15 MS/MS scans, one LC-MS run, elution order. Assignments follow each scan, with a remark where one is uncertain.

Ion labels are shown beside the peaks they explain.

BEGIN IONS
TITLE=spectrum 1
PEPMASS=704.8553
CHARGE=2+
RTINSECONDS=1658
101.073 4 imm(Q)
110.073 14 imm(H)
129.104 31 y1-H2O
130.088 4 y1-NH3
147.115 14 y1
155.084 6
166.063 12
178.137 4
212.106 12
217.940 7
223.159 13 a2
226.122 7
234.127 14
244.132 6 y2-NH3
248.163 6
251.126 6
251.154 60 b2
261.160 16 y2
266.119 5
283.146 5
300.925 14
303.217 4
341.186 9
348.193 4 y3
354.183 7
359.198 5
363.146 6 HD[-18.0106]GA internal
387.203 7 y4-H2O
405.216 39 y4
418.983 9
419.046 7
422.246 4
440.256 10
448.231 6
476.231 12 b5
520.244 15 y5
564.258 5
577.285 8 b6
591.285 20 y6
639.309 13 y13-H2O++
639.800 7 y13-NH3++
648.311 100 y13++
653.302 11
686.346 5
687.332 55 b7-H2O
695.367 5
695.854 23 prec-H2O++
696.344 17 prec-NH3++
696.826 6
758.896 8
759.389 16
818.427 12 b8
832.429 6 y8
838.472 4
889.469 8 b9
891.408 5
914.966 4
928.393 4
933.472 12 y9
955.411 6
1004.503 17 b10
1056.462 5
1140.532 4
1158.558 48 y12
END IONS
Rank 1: LHD[-18.0106]GATQLADGSNK
Confidence: 0.70
Also possible: LHDGAT[-18.0106]QLADGSNK (0.10); none of these (0.20)
These differ only in where the modification sits.

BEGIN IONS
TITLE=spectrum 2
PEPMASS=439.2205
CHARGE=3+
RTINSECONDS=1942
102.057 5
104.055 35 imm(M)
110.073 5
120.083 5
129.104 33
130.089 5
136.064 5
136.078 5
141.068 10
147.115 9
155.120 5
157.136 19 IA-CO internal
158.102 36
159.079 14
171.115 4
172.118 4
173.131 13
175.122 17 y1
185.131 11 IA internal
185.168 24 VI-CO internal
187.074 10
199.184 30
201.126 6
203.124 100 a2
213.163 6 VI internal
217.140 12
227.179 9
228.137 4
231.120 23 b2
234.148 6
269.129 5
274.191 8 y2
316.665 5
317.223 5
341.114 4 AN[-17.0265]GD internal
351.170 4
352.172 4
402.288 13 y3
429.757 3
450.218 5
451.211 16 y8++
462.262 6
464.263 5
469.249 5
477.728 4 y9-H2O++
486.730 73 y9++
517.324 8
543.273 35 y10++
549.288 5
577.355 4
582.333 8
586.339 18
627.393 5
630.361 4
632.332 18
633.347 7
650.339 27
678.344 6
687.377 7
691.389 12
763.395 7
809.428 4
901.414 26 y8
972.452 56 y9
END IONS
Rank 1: MVIAN[-17.0265]GDDDKVR
Confidence: 0.70
Also possible: none of these (0.30)

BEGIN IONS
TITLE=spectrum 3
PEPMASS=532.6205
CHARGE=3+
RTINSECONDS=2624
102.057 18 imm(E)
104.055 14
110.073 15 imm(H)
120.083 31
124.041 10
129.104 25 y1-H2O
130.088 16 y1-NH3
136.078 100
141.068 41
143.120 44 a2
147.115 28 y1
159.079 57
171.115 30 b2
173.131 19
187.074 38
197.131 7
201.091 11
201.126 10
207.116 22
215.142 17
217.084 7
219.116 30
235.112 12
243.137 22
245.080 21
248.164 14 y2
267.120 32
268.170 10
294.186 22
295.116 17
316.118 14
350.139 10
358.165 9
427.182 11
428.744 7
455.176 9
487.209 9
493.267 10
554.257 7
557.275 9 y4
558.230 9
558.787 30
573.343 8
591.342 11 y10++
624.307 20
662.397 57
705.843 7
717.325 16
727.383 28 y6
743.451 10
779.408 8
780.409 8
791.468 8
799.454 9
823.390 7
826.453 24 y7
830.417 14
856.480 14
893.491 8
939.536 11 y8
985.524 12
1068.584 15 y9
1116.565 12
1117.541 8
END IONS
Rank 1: VADEIEIVGIH[+57.0215]DTK
Confidence: 0.70
Also possible: VADEIEIVGIHD[+57.0215]TK (0.05); none of these (0.25)
These differ only in where the modification sits.

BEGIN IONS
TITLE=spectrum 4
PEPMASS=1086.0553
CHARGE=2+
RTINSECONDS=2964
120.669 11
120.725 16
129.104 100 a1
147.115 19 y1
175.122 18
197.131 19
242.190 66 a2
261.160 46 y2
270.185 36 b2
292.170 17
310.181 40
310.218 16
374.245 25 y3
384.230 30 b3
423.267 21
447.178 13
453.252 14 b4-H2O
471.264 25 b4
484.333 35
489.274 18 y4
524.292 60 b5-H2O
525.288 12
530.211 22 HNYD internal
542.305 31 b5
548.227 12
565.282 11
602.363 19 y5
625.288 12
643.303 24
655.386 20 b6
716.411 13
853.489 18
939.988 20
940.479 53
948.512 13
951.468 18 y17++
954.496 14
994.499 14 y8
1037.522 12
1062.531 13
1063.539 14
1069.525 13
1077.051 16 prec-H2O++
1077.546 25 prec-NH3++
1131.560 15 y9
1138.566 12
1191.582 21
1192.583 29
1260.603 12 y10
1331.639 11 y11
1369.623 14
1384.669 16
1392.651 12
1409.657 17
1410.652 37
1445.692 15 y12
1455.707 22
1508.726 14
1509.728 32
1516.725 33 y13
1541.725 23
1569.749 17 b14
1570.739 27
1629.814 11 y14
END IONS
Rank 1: [+57.0215]-VLNSAIANAEHNYDLDINK
Confidence: 0.70
Also possible: none of these (0.30)

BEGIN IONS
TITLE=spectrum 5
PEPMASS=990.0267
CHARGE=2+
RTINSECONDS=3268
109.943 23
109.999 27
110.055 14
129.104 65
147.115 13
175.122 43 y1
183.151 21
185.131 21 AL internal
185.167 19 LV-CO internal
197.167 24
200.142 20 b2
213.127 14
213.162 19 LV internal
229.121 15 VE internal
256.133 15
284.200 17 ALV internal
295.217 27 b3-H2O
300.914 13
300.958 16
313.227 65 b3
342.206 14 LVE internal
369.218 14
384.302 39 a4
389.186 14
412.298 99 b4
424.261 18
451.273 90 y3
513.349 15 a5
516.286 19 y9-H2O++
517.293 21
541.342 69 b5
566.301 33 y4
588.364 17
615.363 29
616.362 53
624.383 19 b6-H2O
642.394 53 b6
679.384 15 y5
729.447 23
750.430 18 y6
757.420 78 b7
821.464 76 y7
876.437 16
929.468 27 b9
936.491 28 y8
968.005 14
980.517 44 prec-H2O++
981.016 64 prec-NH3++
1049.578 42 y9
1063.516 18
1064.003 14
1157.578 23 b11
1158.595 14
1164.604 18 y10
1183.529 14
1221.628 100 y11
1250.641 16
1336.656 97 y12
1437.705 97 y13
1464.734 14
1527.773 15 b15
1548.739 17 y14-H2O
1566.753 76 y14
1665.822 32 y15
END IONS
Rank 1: KALVETN[+0.9840]GDIDAAIDYLR with an M+1 precursor
Confidence: 0.90

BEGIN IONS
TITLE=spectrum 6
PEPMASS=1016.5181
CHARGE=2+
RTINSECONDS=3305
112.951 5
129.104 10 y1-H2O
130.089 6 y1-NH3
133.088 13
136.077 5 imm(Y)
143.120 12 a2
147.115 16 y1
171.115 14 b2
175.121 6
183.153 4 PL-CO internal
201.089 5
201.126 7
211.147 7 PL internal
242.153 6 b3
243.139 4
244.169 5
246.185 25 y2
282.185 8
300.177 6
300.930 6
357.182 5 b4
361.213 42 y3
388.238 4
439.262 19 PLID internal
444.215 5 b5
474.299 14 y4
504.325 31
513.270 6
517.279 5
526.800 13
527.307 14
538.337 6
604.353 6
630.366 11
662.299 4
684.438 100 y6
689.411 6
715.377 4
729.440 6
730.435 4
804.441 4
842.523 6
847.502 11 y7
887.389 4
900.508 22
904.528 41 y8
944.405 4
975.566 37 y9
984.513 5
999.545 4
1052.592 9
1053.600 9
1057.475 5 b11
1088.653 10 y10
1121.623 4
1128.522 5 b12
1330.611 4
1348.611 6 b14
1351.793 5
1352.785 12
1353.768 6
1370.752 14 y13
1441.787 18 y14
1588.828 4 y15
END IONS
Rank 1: GLADSM[+15.9949]AN[-17.0265]GQLAGYPLIDVK
Confidence: 0.50
Also possible: GLADSM[+15.9949]ANGQ[-17.0265]LAGYPLIDVK (0.25); none of these (0.25)
These differ only in where the modification sits.

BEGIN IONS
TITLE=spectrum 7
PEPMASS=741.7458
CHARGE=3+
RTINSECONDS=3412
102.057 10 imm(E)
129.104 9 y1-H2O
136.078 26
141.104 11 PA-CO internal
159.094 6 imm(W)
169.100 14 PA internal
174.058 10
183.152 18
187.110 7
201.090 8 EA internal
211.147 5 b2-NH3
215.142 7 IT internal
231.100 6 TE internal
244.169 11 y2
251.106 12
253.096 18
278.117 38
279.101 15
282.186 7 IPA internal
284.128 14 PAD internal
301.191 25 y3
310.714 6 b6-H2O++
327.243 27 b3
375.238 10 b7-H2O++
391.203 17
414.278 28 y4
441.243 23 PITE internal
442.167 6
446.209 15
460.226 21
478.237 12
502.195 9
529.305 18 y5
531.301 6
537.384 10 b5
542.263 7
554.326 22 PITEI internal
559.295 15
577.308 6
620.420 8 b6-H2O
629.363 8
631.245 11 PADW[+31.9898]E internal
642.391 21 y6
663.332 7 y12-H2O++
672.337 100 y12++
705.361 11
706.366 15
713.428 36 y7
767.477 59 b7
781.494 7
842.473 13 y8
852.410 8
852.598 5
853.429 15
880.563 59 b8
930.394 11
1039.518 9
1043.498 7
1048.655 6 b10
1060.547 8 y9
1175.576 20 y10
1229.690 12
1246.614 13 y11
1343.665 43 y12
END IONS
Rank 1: KVVPITEIPADW[+31.9898]EALDIGPK
Confidence: 0.90

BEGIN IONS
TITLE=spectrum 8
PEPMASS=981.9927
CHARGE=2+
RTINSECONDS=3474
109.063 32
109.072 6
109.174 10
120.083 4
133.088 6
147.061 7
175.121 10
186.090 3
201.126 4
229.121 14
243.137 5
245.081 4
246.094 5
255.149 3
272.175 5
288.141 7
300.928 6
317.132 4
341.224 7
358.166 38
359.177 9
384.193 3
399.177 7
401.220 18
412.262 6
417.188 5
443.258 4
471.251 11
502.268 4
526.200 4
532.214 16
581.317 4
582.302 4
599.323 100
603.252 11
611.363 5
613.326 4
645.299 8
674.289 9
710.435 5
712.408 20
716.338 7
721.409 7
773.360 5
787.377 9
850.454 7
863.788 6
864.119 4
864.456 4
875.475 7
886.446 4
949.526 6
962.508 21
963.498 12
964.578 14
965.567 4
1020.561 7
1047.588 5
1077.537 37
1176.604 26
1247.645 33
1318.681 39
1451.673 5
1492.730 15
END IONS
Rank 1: no peptide assigned

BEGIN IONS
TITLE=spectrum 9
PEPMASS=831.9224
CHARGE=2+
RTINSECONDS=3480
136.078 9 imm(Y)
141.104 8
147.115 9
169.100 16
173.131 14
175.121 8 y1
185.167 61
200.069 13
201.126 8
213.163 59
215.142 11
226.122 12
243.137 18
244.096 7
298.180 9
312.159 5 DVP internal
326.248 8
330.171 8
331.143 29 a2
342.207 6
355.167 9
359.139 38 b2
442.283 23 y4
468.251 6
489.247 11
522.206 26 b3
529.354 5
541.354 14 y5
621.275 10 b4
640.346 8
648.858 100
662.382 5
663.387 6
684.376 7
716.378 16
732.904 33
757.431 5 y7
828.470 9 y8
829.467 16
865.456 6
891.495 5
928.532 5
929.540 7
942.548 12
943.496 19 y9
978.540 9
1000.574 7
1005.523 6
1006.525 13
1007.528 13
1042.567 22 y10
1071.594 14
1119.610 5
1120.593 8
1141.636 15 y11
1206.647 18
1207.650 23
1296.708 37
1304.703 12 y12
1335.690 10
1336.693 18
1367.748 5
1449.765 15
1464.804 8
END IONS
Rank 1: [+57.0215]-DWYVVDATDVPLGR
Confidence: 0.65
Also possible: D[+57.0215]WYVVDATDVPLGR (0.05); none of these (0.30)
These differ only in where the modification sits.

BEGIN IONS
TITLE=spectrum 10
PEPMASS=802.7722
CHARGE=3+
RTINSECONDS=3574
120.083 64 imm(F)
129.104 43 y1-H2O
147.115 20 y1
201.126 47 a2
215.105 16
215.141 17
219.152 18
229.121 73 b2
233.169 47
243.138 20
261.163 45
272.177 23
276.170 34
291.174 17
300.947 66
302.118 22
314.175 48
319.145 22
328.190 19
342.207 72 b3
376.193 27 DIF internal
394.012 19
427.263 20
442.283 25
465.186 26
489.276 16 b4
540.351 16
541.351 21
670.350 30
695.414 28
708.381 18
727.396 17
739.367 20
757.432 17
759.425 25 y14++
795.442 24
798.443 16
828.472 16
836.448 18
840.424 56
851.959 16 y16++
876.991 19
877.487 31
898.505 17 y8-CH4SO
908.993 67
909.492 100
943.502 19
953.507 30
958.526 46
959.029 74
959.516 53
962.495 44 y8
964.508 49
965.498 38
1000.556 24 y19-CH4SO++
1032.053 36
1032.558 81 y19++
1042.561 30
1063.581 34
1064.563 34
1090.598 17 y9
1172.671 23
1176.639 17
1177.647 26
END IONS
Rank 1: LDIFVN[+0.9840]NAASGVLKPVM[+15.9949]ELTEK with an M+1 precursor
Confidence: 0.70
Also possible: LDIFVNN[+0.9840]AASGVLKPVM[+15.9949]ELTEK with an M+1 precursor (0.15); none of these (0.15)

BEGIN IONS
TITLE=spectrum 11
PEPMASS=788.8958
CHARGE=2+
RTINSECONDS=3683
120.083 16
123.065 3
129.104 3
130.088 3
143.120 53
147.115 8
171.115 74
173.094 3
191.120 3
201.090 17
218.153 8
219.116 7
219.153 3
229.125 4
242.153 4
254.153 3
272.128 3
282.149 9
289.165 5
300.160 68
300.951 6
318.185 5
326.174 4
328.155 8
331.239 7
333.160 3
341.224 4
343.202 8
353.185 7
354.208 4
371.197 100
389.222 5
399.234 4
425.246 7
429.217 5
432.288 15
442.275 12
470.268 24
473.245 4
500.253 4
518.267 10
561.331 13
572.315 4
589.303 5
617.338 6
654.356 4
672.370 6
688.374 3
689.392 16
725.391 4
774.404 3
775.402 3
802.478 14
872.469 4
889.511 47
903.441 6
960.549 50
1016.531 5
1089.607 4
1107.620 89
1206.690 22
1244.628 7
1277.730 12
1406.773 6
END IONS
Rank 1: none found

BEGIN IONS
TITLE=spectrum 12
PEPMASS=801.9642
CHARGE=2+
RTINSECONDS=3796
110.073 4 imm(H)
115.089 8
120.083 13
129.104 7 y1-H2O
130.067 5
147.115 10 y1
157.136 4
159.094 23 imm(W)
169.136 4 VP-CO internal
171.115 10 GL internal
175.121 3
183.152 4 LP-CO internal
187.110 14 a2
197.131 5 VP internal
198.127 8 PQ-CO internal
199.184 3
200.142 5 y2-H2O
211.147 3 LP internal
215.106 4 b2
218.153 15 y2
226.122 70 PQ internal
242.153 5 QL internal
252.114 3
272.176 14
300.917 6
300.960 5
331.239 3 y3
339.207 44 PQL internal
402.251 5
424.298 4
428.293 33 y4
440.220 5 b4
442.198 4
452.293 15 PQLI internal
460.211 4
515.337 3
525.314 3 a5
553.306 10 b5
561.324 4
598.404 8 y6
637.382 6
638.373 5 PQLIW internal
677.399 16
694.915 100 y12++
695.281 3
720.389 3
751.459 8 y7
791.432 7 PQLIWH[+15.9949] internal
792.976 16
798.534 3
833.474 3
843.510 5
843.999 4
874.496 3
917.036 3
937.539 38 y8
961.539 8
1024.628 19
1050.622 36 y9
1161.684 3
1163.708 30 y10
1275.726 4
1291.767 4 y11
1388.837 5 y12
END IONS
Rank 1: DVPQLIWH[+15.9949]GLPLAK
Confidence: 0.65
Also possible: DVPQLIW[+15.9949]HGLPLAK (0.10); none of these (0.25)
These differ only in where the modification sits.

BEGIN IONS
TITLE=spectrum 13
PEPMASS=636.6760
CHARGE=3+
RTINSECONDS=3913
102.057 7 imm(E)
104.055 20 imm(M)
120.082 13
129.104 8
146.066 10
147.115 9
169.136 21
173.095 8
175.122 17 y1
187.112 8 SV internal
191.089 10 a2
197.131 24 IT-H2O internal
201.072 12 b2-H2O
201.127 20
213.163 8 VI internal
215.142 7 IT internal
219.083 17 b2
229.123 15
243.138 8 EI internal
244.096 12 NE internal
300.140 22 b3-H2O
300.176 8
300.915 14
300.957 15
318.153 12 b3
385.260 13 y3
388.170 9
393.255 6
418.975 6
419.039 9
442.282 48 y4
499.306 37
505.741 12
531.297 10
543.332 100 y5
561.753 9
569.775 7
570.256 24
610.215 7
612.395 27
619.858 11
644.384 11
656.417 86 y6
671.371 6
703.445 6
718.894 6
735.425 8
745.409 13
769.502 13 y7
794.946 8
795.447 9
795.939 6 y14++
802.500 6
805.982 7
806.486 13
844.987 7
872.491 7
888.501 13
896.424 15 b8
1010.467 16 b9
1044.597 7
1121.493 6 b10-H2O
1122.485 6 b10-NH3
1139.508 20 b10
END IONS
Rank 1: MSVVINDLNEIITGPLR plus an aluminium ion in place of three protons (+23.958 Da), site not determined
Confidence: 0.90

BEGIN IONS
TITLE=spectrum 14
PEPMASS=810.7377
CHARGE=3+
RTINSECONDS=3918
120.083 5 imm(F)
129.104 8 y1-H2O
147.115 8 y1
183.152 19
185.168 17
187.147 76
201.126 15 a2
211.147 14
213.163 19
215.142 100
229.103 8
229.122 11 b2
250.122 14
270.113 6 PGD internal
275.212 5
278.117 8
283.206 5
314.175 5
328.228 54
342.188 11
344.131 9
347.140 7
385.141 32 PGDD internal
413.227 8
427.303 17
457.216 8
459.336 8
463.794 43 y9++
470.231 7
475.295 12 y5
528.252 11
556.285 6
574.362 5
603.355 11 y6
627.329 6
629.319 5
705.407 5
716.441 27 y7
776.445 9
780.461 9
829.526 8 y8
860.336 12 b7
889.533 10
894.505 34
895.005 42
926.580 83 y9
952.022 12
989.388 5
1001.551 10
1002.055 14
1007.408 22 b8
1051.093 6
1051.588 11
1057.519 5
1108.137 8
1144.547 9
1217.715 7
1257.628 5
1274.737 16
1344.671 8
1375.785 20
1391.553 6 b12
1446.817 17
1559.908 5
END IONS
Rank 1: DLLSEYDFPGDDIPIIQGSALK with an aluminium ion in place of three protons (+23.958 Da); the site is not settled
Confidence: 0.40
Also possible: none of these (0.60)

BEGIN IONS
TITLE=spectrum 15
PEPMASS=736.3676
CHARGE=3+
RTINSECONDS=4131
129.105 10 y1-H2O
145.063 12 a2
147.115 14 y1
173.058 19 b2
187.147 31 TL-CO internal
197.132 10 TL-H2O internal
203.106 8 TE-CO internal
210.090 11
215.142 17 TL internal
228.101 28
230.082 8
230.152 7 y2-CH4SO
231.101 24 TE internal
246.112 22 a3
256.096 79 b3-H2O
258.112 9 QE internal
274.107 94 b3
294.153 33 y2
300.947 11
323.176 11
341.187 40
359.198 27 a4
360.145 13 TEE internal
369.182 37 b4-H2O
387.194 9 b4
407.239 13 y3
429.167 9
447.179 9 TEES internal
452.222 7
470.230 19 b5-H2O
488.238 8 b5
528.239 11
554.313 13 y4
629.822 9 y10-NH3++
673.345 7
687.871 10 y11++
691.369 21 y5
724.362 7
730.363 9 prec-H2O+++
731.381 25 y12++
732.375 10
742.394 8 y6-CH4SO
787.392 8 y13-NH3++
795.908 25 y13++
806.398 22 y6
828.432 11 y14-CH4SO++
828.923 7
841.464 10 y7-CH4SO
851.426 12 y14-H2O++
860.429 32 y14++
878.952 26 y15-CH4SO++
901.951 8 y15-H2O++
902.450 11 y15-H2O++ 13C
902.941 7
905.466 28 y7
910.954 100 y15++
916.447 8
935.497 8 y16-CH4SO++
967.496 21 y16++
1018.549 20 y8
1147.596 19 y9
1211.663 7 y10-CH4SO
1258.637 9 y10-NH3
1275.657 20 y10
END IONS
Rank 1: N[+0.9840]GTLTEESVQEIVDHFIM[+15.9949]K
Confidence: 0.99

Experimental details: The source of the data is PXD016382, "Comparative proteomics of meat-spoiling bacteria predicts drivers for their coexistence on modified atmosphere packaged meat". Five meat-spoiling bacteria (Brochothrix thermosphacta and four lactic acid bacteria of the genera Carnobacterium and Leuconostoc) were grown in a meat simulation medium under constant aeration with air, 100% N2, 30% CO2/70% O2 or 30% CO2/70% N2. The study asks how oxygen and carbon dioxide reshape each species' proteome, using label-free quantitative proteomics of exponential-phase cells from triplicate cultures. Experimental condition: material: bacterial cells; medium: meat simulation medium; time: exponential growth phase. Protease for the digest: trypsin. Measured on Q Exactive HF-X (HCD).